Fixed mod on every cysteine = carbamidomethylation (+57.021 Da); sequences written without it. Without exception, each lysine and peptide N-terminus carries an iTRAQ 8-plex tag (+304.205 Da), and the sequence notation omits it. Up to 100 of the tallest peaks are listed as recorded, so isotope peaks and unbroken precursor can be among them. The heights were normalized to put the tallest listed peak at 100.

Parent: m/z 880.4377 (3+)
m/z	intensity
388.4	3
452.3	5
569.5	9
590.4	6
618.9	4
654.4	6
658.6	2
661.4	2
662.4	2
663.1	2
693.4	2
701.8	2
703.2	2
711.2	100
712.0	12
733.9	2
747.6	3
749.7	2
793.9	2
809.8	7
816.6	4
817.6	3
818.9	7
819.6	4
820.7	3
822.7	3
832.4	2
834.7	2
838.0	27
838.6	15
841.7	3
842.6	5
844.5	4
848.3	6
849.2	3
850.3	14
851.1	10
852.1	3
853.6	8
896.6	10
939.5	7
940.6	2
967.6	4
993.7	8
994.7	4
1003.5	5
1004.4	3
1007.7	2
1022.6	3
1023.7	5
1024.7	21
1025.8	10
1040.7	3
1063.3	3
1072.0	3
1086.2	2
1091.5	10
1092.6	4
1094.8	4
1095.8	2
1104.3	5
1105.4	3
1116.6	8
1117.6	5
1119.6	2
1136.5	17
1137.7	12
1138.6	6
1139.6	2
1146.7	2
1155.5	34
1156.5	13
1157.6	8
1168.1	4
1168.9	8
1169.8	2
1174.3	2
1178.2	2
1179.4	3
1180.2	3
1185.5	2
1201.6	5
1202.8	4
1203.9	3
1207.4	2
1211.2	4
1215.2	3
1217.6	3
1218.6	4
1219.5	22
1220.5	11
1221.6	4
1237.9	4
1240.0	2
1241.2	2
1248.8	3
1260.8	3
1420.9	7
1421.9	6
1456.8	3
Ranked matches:
#1 M(+15.99)SDSM(+15.99)DTDPSVLGASKTTR [99%]
Chemical formula: C93[13C]14H183N29[15N]2O41S2; Mass error: -4.8 ppm; Bond coverage: 8 of 18; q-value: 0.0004; Order taken from the database: S2-D3, S4-D6, T7-D8, P9-V11, S15-R19
Assignments: 452.3 b1, 569.5 y8^2+, 654.4 b3, 711.2 y11^2+, 896.6 y5, 967.6 y6, 993.7 y16^2+, 1003.5 b6, 1004.4 b6 13C, 1007.7 y7-NH3, 1024.7 y7, 1025.8 y7 13C, 1137.7 y8, 1138.6 y8 13C, 1219.5 b8, 1220.5 b8 13C, 1420.9 y11, 1421.9 y11 13C

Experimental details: Organism: Rattus rattus. Experimental condition: material: INS-1E insulinoma cells; strain: INS-1E. Proteolysis: trypsin. Tandem mass spectra were obtained on LTQ Orbitrap Velos by means of CID fragmentation. The fragment scans are low resolution (about ±0.5 m/z).